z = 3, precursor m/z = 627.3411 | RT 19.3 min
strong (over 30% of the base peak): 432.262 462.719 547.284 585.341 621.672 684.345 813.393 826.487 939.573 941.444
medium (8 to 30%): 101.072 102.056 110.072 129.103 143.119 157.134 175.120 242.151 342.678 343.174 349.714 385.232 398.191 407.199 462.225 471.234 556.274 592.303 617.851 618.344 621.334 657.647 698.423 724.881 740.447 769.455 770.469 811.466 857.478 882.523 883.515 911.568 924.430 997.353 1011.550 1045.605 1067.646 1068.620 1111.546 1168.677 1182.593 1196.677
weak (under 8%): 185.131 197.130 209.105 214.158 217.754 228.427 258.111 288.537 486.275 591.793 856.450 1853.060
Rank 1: RVETVIAGIQEHDSVAR - firm
Chemical formula: C79H134N26O27; Calculated monoisotopic mass: 1878.9912 Da; Intensity explained: 79%; Backbone bonds with an ion: 11 of 16; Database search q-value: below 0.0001; Protein match: Mercuric reductase (C3Y92_04515, A0A4P6HHE5); Residues: 90-106; Measured neutral mass: 1879.001 Da
Annotated peaks:
- y1, 175.120
- y4, 432.262
- y5, 547.284
- y6, 684.345
- y6²⁺, 342.678
- y7, 813.393
- y7²⁺, 407.199
- y8, 941.444
- y8²⁺, 471.234
- y10, 1111.546
- y10²⁺, 556.274
- y11, 1182.593
- y11²⁺, 591.793
- b4, 486.275
- b5, 585.341
- b6, 698.423
- b6²⁺, 349.714
- b7, 769.455
- b7²⁺, 385.232
- b8, 826.487
- b9, 939.573
- b10, 1067.646
- b11, 1196.677
- b13²⁺, 724.881
- y7-H2O²⁺, 398.191
- y8-NH3, 924.430
- y8-H2O²⁺, 462.225
- y8-NH3²⁺, 462.719
- a9, 911.568
- a11, 1168.677
- parent-H2O³⁺, 621.334
- parent-NH3³⁺, 621.672
- IA-CO internal, 157.134
- IA internal, 185.131
- IQ-CO internal, 214.158
- IQ internal, 242.151
- QE internal, 258.111
- immonium Q, 101.072
- immonium E, 102.056
- immonium H, 110.072

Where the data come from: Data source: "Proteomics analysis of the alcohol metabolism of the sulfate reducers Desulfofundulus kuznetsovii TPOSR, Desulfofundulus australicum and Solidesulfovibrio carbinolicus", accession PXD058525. The sample: material: cells; genotype: wild type; treatment: electron donor: ethanol; dose: 20 mM; medium: sulfate basal medium with cobalt and vitamin B12; time: mid-exponential phase. Enzyme: trypsin. Instrument: Orbitrap Exploris 480; fragmentation: HCD.